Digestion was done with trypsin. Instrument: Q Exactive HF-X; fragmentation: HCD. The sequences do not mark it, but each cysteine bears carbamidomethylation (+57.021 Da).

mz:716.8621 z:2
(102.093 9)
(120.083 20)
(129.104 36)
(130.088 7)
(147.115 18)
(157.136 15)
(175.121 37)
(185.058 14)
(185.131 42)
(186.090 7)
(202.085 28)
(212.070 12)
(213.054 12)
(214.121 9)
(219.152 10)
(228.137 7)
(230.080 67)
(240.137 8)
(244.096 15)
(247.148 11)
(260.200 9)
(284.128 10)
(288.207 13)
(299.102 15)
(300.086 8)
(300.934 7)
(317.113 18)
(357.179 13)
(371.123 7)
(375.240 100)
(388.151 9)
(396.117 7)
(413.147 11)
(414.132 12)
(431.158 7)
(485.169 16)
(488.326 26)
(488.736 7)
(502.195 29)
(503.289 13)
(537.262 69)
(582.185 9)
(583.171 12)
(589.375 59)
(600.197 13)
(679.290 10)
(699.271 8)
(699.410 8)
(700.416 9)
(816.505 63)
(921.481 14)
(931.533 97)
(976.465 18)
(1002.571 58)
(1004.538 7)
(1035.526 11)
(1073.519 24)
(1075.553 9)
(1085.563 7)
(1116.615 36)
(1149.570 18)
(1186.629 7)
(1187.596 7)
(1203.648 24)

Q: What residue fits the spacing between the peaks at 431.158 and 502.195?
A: The step is 71.037; alanine (A) has residue mass 71.037 and matches it.

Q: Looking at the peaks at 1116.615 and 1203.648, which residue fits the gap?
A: A difference of 87.033 is observed; it matches serine (S), residue mass 87.032.

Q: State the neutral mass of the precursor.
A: Applying (m/z − 1.00728) × 2 yields 1431.710 Da.

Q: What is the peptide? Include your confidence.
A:
1. DNSNADVQTISIR	firm

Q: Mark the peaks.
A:
  175.121 y1
  186.090 internal-NA
  202.085 a2
  212.070 b2-H2O
  213.054 b2-NH3
  228.137 internal-VQ
  230.080 b2
  288.207 y2
  299.102 b3-H2O
  300.086 b3-NH3
  317.113 b3
  375.240 y3
  388.151 internal-SNAD
  413.147 b4-H2O
  414.132 b4-NH3
  431.158 b4
  485.169 b5-NH3
  488.326 y4
  502.195 b5
  589.375 y5
  600.197 b6-NH3
  699.271 b7-NH3
  816.505 y7
  931.533 y8
  1002.571 y9
  1116.615 y10
  1186.629 y11-NH3
  1203.648 y11

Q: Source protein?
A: N-acetylmuramoyl-L-alanine amidase (RAK27_05010, A0AAW9JZD9, Carnobacterium maltaromaticum), residues 180 to 192.

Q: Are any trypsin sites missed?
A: It has none.

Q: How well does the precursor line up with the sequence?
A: Theory gives m/z 716.8550; the error is then +9.9 ppm.